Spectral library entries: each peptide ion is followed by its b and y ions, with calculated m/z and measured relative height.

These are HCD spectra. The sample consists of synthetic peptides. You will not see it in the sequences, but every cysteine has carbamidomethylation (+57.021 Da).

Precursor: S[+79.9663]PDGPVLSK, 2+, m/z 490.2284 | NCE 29
[147.113 21] = y1
[234.145 31] = y2
[265.058 5] = b2
[272.179 2] = y5^2+
[300.689 2] = y6^2+
[347.229 24] = y3
[406.729 56] = y8^2+
[543.350 20] = y5
[600.372 100] = y6
[715.398 35] = y7
[812.451 16] = y8

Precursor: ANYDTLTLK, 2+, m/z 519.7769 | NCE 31
[147.113 22] = y1
[186.087 66] = b2
[260.197 20] = y2
[349.151 3] = b3
[361.245 37] = y3
[427.237 1] = y7^2+
[474.329 16] = y4
[575.376 64] = y5
[690.403 73] = y6
[853.467 100] = y7
[967.509 10] = y8

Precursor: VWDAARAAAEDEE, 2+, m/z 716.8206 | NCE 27
[148.060 42] = y1
[277.103 17] = y2
[286.155 73] = b2
[392.130 24] = y3
[401.182 32] = b3
[421.219 3] = b8^2+
[456.738 4] = b9^2+
[472.219 8] = b4
[521.173 10] = y4
[521.259 4] = b10^2+
[543.256 4] = b5
[578.773 23] = b11^2+
[592.210 15] = y5
[643.294 10] = b12^2+
[663.247 4] = y6
[667.286 8] = y12^2+
[699.357 16] = b6
[734.284 3] = y7
[770.394 12] = b7
[841.432 54] = b8
[890.385 13] = y8
[912.469 44] = b9
[961.422 18] = y9
[1032.459 25] = y10
[1041.511 57] = b10
[1147.486 100] = y11
[1156.538 50] = b11
[1285.581 24] = b12
[1333.566 9] = y12

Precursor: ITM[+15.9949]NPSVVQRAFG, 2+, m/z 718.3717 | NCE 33
[215.139 5] = b2
[223.108 3] = y2
[362.174 6] = b3
[450.246 10] = y4
[476.217 7] = b4
[480.767 12] = y9^2+
[578.305 16] = y5
[677.373 31] = y6
[776.441 11] = y7
[863.473 16] = y8
[960.526 100] = y9
[1074.569 42] = y10
[1221.604 6] = y11

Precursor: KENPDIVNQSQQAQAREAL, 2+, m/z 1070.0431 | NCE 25
[372.188 61] = b3
[488.283 28] = y4
[559.320 40] = y5
[584.267 97] = b5
[687.378 30] = y6
[697.352 51] = b6
[758.416 34] = y7
[796.420 81] = b7
[884.453 33] = y16^2+
[886.474 31] = y8
[904.456 25] = b16^2+
[910.463 24] = b8
[941.474 68] = y17^2+
[968.977 53] = b17^2+
[1004.496 100] = b18^2+
[1005.996 45] = y18^2+
[1014.533 19] = y9
[1038.521 43] = b9
[1101.565 54] = y10
[1125.553 10] = b10
[1229.623 22] = y11
[1253.612 13] = b11
[1343.666 52] = y12
[1442.735 15] = y13
[1555.819 13] = y14

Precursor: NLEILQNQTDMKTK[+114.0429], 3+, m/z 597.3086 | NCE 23
[228.134 59] = b2
[261.156 16] = y1
[357.177 37] = b3
[362.203 10] = y2
[419.210 11] = y6^2+
[470.261 17] = b4
[540.261 20] = y8^2+
[583.345 9] = b5
[604.290 13] = y9^2+
[621.339 20] = y4
[660.832 43] = y10^2+
[711.404 13] = b6
[717.375 39] = y11^2+
[736.366 30] = y5
[781.896 100] = y12^2+
[825.446 11] = b7
[837.413 45] = y6
[838.438 26] = y13^2+
[1079.515 15] = y8

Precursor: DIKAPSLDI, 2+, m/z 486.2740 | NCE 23
[132.102 62] = y1
[229.118 41] = b2
[247.129 85] = y2
[357.213 5] = b3
[360.213 3] = y3
[363.213 2] = b7^2+
[420.727 19] = b8^2+
[428.250 23] = b4
[447.245 1] = y4
[525.303 3] = b5
[544.298 12] = y5
[612.335 64] = b6
[615.335 10] = y6
[725.419 52] = b7
[743.430 69] = y7
[840.446 100] = b8

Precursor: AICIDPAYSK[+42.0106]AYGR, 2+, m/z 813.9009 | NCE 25
[185.128 6] = b2
[232.140 6] = y2
[345.159 45] = b3
[395.204 5] = y3
[458.243 7] = b4
[466.241 4] = y4
[527.769 7] = y9^2+
[573.270 15] = b5
[585.283 3] = y10^2+
[636.346 3] = y5
[721.840 24] = y12^2+
[723.378 14] = y6
[741.360 2] = b7
[778.382 1] = y13^2+
[886.442 8] = y7
[904.423 3] = b8
[957.479 5] = y8
[1054.532 100] = y9
[1169.559 54] = y10
[1282.643 22] = y11
[1442.673 9] = y12

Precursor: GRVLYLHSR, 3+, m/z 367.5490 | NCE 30
[175.119 19] = y1
[200.109 39] = y3^2+
[214.130 10] = b2
[256.651 8] = y4^2+
[262.151 52] = y2
[295.176 1] = b5^2+
[313.198 19] = b3
[338.182 4] = y5^2+
[394.724 1] = y6^2+
[399.210 100] = y3
[426.282 63] = b4
[512.294 31] = y4
[589.346 61] = b5
[675.357 6] = y5
[702.430 16] = b6

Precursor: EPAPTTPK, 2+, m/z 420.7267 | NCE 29
[147.113 9] = y1
[244.166 42] = y2
[272.160 100] = y5^2+
[307.679 8] = y6^2+
[345.213 20] = y3
[356.205 8] = y7^2+
[446.261 19] = y4
[543.314 78] = y5
[614.351 42] = y6